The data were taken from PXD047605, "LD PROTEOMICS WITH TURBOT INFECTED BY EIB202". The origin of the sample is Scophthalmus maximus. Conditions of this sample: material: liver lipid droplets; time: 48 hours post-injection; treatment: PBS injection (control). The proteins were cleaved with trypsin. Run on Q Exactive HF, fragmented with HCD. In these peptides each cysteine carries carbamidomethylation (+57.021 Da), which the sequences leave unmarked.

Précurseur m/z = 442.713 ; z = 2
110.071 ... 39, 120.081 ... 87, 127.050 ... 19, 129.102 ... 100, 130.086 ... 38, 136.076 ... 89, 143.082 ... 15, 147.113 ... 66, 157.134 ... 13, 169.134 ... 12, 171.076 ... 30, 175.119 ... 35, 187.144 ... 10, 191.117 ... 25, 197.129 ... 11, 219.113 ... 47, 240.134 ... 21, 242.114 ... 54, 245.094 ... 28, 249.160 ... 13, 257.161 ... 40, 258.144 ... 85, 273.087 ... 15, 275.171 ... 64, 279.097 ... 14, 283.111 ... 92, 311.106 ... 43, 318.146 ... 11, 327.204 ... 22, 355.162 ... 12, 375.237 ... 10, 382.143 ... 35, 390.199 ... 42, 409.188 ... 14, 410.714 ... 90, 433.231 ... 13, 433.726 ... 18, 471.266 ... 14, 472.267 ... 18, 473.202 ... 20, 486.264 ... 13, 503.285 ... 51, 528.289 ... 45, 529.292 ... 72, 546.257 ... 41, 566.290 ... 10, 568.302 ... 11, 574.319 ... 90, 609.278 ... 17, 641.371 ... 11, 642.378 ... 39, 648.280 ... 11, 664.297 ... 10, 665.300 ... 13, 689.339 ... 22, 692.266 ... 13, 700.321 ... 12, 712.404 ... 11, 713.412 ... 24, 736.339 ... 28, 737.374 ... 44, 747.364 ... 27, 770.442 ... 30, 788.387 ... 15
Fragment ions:
- 147.113: y1+ +K
- 275.171: y2+ +Q
- 390.199: y3+ +D
- 503.285: y4+ +I
- 574.319: y5+ +A
- 311.106: b2+ +M(ox)Y
- 382.143: b3+ +A
- 129.102: y1-H2O+
- 130.086: y1-NH3+
- 257.161: y2-H2O+
- 258.144: y2-NH3+
- 318.146: b3-CH4SO+
- 546.257: b5-CH4SO+
- 283.111: a2+
- 410.714: prec-CH4SO++
- 136.076: immonium Y
Candidate peptides:
1. M(ox)YAIDQK	99%
Mods: oxidation on M1 | Chemical formula: C38H61N9O13S | Share of listed intensity explained: 47% | Cleavages seen: 5 of 6 | Measured neutral mass: 883.411 Da | Order taken from the database: M1-Y2